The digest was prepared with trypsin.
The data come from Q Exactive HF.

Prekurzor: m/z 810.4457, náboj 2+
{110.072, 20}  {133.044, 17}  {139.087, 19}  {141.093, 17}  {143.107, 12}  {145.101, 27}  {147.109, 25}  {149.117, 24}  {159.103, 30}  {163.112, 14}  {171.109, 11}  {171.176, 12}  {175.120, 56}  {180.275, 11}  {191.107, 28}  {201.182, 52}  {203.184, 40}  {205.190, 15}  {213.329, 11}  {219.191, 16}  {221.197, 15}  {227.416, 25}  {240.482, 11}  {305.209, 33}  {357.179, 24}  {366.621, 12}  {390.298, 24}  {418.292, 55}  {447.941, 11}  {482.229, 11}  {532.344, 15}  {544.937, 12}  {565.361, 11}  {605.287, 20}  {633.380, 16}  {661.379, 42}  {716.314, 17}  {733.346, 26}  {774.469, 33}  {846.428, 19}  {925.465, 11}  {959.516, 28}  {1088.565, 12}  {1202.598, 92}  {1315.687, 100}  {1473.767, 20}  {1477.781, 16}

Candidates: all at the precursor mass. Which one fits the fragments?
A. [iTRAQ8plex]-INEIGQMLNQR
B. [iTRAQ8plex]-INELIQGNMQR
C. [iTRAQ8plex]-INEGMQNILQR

(B)

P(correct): 0.99
Fragment ions: 1202.598 is y10, 175.120 is y1, 418.292 is b1, 661.379 is b3, 774.469 is b4, 959.516 is y8, 733.346 is y6, 390.298 is a1, 357.179 is internal-NEL, 605.287 is y5, 846.428 is y7, 716.314 is y6-NH3, 633.380 is a3, 532.344 is b2, 1088.565 is y9